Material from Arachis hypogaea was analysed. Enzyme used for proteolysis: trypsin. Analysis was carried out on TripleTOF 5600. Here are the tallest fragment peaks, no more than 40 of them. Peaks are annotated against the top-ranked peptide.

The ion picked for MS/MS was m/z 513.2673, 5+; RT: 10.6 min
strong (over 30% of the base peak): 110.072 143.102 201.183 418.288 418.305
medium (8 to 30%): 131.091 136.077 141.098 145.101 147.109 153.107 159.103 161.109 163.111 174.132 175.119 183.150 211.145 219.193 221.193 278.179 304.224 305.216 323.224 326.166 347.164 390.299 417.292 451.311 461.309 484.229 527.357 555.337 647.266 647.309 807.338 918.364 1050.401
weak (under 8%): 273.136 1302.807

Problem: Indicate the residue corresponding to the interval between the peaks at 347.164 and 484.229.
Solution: The match is histidine (H): gap 137.065, residue mass 137.059.

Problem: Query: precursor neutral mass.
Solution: 2561.300 Da = 5 × (m/z − 1.00728).

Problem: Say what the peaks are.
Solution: {"y1+": 175.119, "y3+": 347.164, "y4+": 484.229, "y5+": 647.309, "y6+": 807.338, "y8+": 1050.401, "b1+": 418.305, "b2+": 555.337, "b2++": 278.179, "b6+": 1302.807, "y7-NH3+": 918.364, "a1+": 390.299, "a2+": 527.357, "PI-CO internal": 183.150, "PI internal": 211.145, "imm H": 110.072, "imm Y": 136.077, "whole tag": 305.216}

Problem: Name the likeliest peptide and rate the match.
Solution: [iTRAQ8plex]-LHLDSK[iTRAQ8plex]PIDQC[Carbamidomethyl]YHGDR, probability 99%

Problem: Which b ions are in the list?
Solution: b1, b2 and b6.

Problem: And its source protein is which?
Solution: Gamma-interferon-inducible lysosomal thiol reductase (Ahy_A01g004342, A0A445EVT5), residues 135 to 150.

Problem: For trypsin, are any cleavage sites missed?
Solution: Zero missed sites.